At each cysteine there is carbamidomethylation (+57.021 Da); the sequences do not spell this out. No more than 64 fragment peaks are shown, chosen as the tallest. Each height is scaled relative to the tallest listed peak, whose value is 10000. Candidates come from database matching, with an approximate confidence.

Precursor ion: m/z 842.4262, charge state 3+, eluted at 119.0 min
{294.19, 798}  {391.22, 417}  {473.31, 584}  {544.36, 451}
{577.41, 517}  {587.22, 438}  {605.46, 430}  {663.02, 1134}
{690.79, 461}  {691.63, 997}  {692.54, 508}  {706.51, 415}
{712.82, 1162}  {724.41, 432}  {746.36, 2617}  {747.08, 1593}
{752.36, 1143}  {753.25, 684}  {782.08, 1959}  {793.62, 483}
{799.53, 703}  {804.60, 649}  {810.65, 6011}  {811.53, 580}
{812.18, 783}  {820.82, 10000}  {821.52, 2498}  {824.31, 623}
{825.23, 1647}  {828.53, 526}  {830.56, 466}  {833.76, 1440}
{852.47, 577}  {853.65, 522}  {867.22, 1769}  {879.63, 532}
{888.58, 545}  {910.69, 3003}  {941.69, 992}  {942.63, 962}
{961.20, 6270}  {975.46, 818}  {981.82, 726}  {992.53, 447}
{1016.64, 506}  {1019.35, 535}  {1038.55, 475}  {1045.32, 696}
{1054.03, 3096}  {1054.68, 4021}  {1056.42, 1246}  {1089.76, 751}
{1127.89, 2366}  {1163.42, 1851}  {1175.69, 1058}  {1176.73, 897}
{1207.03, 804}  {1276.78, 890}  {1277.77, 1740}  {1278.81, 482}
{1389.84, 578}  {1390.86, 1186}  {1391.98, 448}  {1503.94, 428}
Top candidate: LSAFWTSLGAPSRLADYNIGEEK
Assignment confidence: secure
Modified residues: none | Calculated monoisotopic mass: 2524.2598 Da | Error: -1.2 ppm | Share of listed intensity explained: 42% | Cleavages seen: 12 of 22 | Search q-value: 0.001
Annotated peaks:
  391.22 a4
  587.22 b5-H2O
  605.46 b5
  706.51 b6
  746.36 y13++
  752.36 y20+++
  782.08 y14++
  810.65 y15++
  828.53 b16-H2O++
  852.47 y7
  867.22 y16++
  888.58 b8-H2O
  910.69 y17++
  961.20 y18++
  1016.64 b10-H2O
  1038.55 y9
  1054.03 y19++
  1127.89 y20++
  1163.42 y21++
  1207.03 y22++

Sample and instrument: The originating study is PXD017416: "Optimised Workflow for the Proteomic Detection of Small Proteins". The specimen is from Bacillus subtilis subsp. subtilis str. 168. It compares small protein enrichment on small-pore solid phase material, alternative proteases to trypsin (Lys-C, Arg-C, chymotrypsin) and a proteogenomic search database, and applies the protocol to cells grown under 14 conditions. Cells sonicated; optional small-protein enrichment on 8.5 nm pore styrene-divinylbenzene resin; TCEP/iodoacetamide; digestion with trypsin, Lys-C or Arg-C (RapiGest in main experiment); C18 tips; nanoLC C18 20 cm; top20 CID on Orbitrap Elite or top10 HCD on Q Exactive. Conditions of this sample: strain: 168 trp+; material: cells; extract: Lys-C digest; method: LTQ Orbitrap Elite, CID. The protease here was trypsin. The peptide ions were fragmented by CID. Expect fragment mass errors of up to 0.5 m/z.